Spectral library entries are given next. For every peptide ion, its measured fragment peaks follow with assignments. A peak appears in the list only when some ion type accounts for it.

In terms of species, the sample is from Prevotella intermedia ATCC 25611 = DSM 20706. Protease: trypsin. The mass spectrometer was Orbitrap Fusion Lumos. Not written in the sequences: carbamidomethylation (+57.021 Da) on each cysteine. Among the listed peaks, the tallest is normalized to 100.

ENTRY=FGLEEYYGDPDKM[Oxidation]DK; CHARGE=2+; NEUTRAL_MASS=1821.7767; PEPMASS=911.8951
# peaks
[120.0804,19] <Imm-F>
[129.1019,20] <y1-H2O+>
[136.0753,22] <Imm-Y>
[147.1125,14] <y1+>
[205.0970,42] <b2+>
[262.1396,11] <y2+>
[300.1556,30] <GLE internal>
[318.1810,23] <b3+>
[341.1821,31] <PDK internal>
[345.1766,15] <y3-CH4SO+>
[372.1768,14] <LEE internal>
[409.1756,18] <y3+>
[419.2293,13] <a4+>
[447.2242,17] <b4+>
[473.2718,22] <y4-CH4SO+>
[537.2707,30] <y4+>
[576.2661,13] <b5+>
[603.2444,11] <PDKM[Oxidation]D internal>
[685.3521,100] <y6-CH4SO+>
[731.3389,10] <y6-H2O+>
[749.3505,95] <y6+>
[857.3998,33] <y8-CH4SO+>
[864.3745,9] <y7+>
[921.3982,27] <y8+>
[1020.4645,25] <y9-CH4SO+>
[1084.4606,31] <y9+>
[1183.5275,21] <y10-CH4SO+>
[1247.5267,15] <y10+>
[1312.5687,10] <y11-CH4SO+>
//
Confidence: high, 99%

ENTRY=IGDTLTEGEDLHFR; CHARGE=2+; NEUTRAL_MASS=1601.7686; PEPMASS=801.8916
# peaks
[171.1126,7] <b2+>
[175.1185,11] <y1+>
[187.1438,12] <TL-CO internal>
[189.0870,2] <DT-CO internal>
[197.1280,3] <TL-H2O internal>
[199.0717,2] <DT-H2O internal>
[215.1389,10] <TL internal>
[217.0817,6] <DT internal>
[256.0929,7] <GDT-H2O internal>
[274.1031,15] <GDT internal>
[286.1397,14] <b3+>
[322.1874,12] <y2+>
[359.1925,11] <a4+>
[369.1767,20] <b4-H2O+>
[387.1874,23] <b4+>
[442.2211,4] <y3-NH3+>
[459.2465,15] <y3+>
[482.2609,5] <b5-H2O+>
[552.2581,4] <y9++>
[572.3306,31] <y4+>
[583.3077,4] <b6-H2O+>
[650.3199,2] <y11-H2O++>
[687.3580,9] <y5+>
[745.3517,4] <y13++>
[792.8870,4] <parent-H2O++>
[816.3972,6] <y6+>
[873.4214,64] <y7+>
[984.4550,7] <y8-H2O+>
[1002.4644,50] <y8+>
[1085.5028,4] <y9-H2O+>
[1103.5117,100] <y9+>
[1216.5953,26] <y10+>
[1317.6506,7] <y11+>
[1432.6724,6] <y12+>
[1489.6877,7] <y13+>
//
Confidence: high, 99%

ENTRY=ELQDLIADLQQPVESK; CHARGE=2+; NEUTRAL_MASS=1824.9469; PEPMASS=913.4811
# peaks
[169.1332,6] <PV-CO internal>
[197.1281,19] <PV internal>
[215.1387,15] <a2+>
[225.1230,12] <b2-H2O+>
[229.1180,10] <DL internal>
[234.1445,19] <y2+>
[242.1497,11] <LQ internal>
[243.1337,9] <b2+>
[244.0925,75] <QD internal>
[257.1242,5] <QQ internal>
[300.1551,11] <IAD internal>
[326.1707,12] <PVE internal>
[342.2022,6] <DLI internal>
[345.1765,15] <y3-H2O+>
[353.1817,26] <b3-H2O+>
[357.1767,30] <LQD internal>
[363.1870,13] <y3+>
[371.1921,7] <b3+>
[413.2031,7] <PVES internal>
[428.2136,6] <ADLQ internal>
[468.2087,49] <b4-H2O+>
[470.2617,5] <LQDL internal>
[486.2195,22] <b4+>
[541.2977,9] <y5-H2O+>
[559.3083,100] <y5+>
[571.3083,8] <a5+>
[581.2933,11] <b5-H2O+>
[599.3033,17] <b5+>
[669.3567,13] <y6-H2O+>
[670.3426,22] <y6-NH3+>
[687.3665,8] <y6+>
[798.4007,6] <y7-NH3+>
[815.4260,7] <y7+>
[928.5087,14] <y8+>
[1043.5354,17] <y9+>
[1114.5730,45] <y10+>
[1227.6570,24] <y11+>
[1583.8344,6] <y14+>
//
Confidence: high, 99%